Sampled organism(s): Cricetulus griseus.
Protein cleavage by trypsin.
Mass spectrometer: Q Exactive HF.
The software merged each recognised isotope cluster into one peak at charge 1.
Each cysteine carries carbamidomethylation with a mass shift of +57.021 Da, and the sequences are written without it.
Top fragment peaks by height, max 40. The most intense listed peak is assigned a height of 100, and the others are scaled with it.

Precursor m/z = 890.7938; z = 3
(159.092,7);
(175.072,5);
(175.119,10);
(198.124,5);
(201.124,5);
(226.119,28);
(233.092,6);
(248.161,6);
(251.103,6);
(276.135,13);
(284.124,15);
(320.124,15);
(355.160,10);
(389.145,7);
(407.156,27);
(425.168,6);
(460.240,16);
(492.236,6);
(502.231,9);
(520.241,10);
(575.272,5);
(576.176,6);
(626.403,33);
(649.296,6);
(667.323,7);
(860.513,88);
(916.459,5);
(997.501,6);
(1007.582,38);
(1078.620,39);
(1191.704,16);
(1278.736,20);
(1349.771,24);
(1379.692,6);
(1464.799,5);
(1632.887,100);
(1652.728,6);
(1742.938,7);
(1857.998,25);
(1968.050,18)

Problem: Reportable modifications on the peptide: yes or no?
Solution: Nope.

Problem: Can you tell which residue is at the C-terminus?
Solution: Arginine (R)

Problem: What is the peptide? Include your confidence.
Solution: SSYSIFQPQPADASLAFPHPQLIR
Estimated probability: 99%

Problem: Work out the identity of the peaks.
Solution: 1632.887 -> y15 | 860.513 -> y7 | 1078.620 -> y9 | 1007.582 -> y8 | 626.403 -> y5 | 226.119 -> int(QP) | 407.156 -> b4-H2O | 1857.998 -> y17 | 1349.771 -> y12 | 1278.736 -> y11 | 1968.050 -> y18-H2O | 1191.704 -> y10 | 284.124 -> int(PAD) | 320.124 -> b3-H2O | 276.135 -> int(FQ) | 520.241 -> b5-H2O | 355.160 -> int(PADA) | 175.119 -> y1 | 1742.938 -> y16-H2O | 233.092 -> int(SY-H2O) | 425.168 -> b4 | 251.103 -> int(SY) | 175.072 -> b2 | 1464.799 -> y13 | 201.124 -> int(SI) | 198.124 -> int(QP-CO)

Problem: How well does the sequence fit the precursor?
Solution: Error -0.2 ppm vs. calculated m/z 890.7940.